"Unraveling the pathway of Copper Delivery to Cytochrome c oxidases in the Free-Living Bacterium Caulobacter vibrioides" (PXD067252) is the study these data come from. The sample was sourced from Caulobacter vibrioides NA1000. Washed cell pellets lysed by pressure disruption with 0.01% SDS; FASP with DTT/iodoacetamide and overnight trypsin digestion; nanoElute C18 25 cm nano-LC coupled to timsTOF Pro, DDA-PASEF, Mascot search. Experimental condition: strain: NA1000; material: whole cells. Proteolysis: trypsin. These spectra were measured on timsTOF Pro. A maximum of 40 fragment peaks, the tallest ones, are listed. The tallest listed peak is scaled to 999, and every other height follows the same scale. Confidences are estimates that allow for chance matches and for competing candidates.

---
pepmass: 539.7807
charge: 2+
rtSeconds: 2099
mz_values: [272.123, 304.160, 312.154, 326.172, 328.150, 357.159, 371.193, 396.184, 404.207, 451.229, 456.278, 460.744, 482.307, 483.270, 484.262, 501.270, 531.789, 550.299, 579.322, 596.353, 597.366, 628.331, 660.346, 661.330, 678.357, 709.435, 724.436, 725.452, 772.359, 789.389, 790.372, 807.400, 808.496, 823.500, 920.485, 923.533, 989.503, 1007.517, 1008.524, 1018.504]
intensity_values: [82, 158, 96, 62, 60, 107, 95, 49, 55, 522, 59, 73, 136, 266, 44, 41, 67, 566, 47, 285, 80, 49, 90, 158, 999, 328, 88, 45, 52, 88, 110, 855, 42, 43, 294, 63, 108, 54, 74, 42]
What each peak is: y2 +ER 304.160, y3 +F 451.229, y4 +V 550.299, y5 +Q 678.357, y6 +E 807.400, y6 2+ 404.207, y7 +L 920.485, y7 2+ 460.744, y8 +S 1007.517, b6 628.331, y5-H2O 660.346, y5-NH3 661.330, y6-H2O 789.389, y6-NH3 790.372, y8-H2O 989.503, int. LEQ 371.193
Best candidate: ASLEQVFER
Probability: 99%
Monoisotopic mass: 1077.5455 Da
Measured neutral mass: 1077.547 Da
Residues whose order the peaks leave open: E8-R9